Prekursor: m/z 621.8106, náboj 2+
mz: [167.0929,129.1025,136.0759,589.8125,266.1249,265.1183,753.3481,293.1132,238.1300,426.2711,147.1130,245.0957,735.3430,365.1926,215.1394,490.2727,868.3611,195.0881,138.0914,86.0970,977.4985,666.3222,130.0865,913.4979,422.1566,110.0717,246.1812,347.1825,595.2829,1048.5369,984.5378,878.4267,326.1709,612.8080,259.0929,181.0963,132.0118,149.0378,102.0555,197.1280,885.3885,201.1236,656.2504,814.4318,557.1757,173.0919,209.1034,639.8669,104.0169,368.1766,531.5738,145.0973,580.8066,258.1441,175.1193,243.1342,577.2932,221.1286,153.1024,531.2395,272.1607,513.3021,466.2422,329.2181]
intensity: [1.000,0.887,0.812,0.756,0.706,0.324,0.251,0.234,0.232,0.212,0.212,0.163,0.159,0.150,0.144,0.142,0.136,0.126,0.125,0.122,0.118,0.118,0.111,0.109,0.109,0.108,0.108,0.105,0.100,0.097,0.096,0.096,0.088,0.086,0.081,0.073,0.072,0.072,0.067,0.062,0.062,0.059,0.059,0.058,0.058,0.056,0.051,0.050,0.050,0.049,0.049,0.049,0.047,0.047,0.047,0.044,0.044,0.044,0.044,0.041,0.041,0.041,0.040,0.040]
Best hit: H(cam)AVTEASPM(ox)VK
Match probability: 0.65
Not ruled out: (cam)-HAVTEASPM(ox)VK (0.25); none of these (0.10)
Localization is not certain.
Measured neutral mass: 1241.607 Da
Assignments under the best match: 147.11 = y1, 246.18 = y2, 490.27 = y4, 878.43 = y8, 977.50 = y9, 1048.54 = y10, 266.12 = b2, 365.19 = b3, 466.24 = b4, 595.28 = b5, 666.32 = b6, 753.35 = b7, 129.10 = y1-H2O, 130.09 = y1-NH3, 329.22 = y3-CH4SO, 426.27 = y4-CH4SO, 513.30 = y5-CH4SO, 814.43 = y8-CH4SO, 913.50 = y9-CH4SO, 984.54 = y10-CH4SO, 347.18 = b3-H2O, 735.34 = b7-H2O, 368.18 = b7-H2O^2+, 167.09 = a1, 238.13 = a2, 589.81 = parent-CH4SO^2+, 612.81 = parent-H2O^2+, 201.12 = VT internal, 245.10 = PM(ox) internal, 272.16 = AVT internal, 102.06 = imm. E, 110.07 = imm. H

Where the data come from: The peptides result from digestion with trypsin. Peptide fragmentation: HCD.